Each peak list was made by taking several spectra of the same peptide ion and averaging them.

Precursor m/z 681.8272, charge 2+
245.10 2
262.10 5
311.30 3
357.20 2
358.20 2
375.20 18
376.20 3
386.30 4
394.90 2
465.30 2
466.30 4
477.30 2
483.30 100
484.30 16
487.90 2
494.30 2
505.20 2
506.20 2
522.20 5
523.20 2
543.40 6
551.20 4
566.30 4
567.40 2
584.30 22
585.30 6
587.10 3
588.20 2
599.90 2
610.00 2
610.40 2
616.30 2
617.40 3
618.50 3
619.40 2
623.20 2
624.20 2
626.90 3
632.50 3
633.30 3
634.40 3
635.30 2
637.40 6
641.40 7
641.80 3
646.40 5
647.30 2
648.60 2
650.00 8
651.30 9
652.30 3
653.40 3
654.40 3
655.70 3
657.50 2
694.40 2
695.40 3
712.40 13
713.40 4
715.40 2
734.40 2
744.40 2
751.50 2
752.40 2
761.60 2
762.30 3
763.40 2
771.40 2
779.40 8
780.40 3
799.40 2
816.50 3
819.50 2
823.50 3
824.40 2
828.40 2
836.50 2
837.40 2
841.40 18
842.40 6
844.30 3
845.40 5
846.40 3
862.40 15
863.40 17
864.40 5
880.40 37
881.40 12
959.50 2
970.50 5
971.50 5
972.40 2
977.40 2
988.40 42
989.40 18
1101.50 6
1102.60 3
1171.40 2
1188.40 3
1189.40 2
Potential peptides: {"M[Oxidation]NIFEQTPPNR": 0.99}
Chemical formula: C58H91N17O19S | Monoisotopic mass: 1361.6398 Da
Marked peaks: 483.30 y4+, 988.40 y8+, 880.40 b7+, 584.30 y5+, 841.40 y7+, 989.40 y8+ isotope, 375.20 b3+, 863.40 b7-NH3+, 484.30 y4+ isotope, 862.40 b7-H2O+, 712.40 y6+, 881.40 b7+ isotope, 651.30 b5+, 779.40 b6+, 842.40 y7+ isotope, 1101.50 y9+, 585.30 y5+ isotope, 262.10 b2+, 522.20 b4+, 864.40 b7-NH3+ isotope, 970.50 y8-H2O+, 386.30 y3+, 466.30 y4-NH3+, 566.30 y5-H2O+, 713.40 y6+ isotope, 652.30 b5+ isotope, 762.30 b6-NH3+, 695.40 y6-NH3+, 780.40 b6+ isotope, 1102.60 y9+ isotope, 823.50 y7-H2O+, 376.20 b3+ isotope, 505.20 b4-NH3+, 694.40 y6-H2O+, 465.30 y4-H2O+, 358.20 b3-NH3+, 494.30 a4+, 357.20 b3-H2O+, 523.20 b4+ isotope, 763.40 b6-NH3+ isotope

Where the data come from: Organism: Escherichia coli. Precursors were fragmented using CID. Fragments were measured at unit resolution, so match them within 0.5 m/z.